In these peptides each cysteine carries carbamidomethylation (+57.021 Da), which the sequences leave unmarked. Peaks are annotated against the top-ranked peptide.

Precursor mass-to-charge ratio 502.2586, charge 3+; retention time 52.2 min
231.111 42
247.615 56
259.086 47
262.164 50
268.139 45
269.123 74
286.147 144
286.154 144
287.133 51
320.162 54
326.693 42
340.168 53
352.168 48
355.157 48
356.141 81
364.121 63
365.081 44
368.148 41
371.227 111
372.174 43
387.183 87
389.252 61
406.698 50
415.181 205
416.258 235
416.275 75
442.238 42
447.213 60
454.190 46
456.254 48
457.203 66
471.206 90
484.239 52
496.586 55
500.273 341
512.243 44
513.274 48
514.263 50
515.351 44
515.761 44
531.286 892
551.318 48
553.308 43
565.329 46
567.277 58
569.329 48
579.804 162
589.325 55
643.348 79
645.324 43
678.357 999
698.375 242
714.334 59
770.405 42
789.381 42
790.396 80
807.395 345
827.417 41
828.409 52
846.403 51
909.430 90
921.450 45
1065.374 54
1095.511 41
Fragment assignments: y5 = 678.357; y4 = 531.286; y6 = 807.395; b4 = 500.273; b6 = 698.375; y3 = 416.258; y2-NH3 = 286.154; b3 = 371.227; KEE internal = 387.183; p-NH3³⁺ = 496.586; KEEP internal = 484.239; y4-NH3 = 514.263; y4-H2O = 513.274; y6-H2O = 789.381; b7 = 827.417
Likeliest peptide: LKEEPTEFDIQR, confident, 99%
Modified residues: none
Molecular formula: C66H105N17O23
Theoretical neutral mass: 1503.7569 Da
Mass error: -2.0 ppm
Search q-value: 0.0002
Source protein: Sorting nexin-4 (snx4, O14243)
Observed mass: 1503.754 Da

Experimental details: Sample from Schizosaccharomyces pombe 927. Recorded for this sample: material: mitochondria; extract: anti-cMyc immunoprecipitate. The proteins underwent trypsin digestion. The instrument used was timsTOF Pro.